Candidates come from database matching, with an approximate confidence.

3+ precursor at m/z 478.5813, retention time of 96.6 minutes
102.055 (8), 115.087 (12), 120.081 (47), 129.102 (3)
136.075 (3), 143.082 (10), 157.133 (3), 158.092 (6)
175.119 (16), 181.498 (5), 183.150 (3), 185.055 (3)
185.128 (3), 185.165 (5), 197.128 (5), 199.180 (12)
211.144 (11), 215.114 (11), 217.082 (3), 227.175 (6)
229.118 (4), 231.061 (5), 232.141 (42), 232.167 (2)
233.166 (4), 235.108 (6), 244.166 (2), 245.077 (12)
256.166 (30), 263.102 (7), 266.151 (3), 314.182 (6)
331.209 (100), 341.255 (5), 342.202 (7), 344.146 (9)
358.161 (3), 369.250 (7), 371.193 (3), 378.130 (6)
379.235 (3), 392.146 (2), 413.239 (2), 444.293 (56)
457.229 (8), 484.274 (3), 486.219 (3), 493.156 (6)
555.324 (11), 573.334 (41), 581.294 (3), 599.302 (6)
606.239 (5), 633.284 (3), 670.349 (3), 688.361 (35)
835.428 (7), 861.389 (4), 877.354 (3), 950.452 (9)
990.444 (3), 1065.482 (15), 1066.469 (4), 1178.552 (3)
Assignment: AALLDDFDEIVGR
Reliability: 0.99
Modified residues: none; Chemical formula: C63H100N16O22; Precursor error: +1.6 ppm; Explained intensity: 89%; Cleavages seen: 11 of 12; Species: Toxoplasma gondii; Neutral mass: 1432.722 Da; Residues whose order the peaks leave open: none
Matched peaks: 331.209 is y(3), 444.293 is y(4), 120.081 is immonium F, 232.141 is y(2), 573.334 is y(5), 688.361 is y(6), 256.166 is b(3), 175.119 is y(1), 1065.482 is y(9), 115.087 is a(2), 199.180 is int(LL-CO), 245.077 is int(DE), 555.324 is y(5)-H2O, 215.114 is y(2)-NH3, 143.082 is b(2), 344.146 is int(LDD), 950.452 is y(8), 102.055 is immonium E, 457.229 is int(LLDD), 263.102 is int(DF), 369.250 is b(4), 342.202 is int(LLD), 835.428 is y(7), 158.092 is y(1)-NH3, 599.302 is b(6), 378.130 is int(DDF), 235.108 is int(DF-CO), 314.182 is y(3)-NH3, 493.156 is int(DDFD), 227.175 is int(LL), 231.061 is int(DD), 341.255 is a(4), 229.118 is int(LD), 861.389 is b(8), 358.161 is int(DEI), 185.128 is int(AL), 484.274 is b(5), 217.082 is int(DE-CO), 670.349 is y(6)-H2O, 581.294 is b(6)-H2O, 1178.552 is y(10), 157.133 is int(AL-CO), 990.444 is b(9), 413.239 is int(ALLD), 392.146 is int(FDE)

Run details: Organism of origin: Toxoplasma gondii ME49. Sample conditions: strain: ME49; extract: in-gel tryptic digest. Enzyme: trypsin. Which instrument? Orbitrap Eclipse.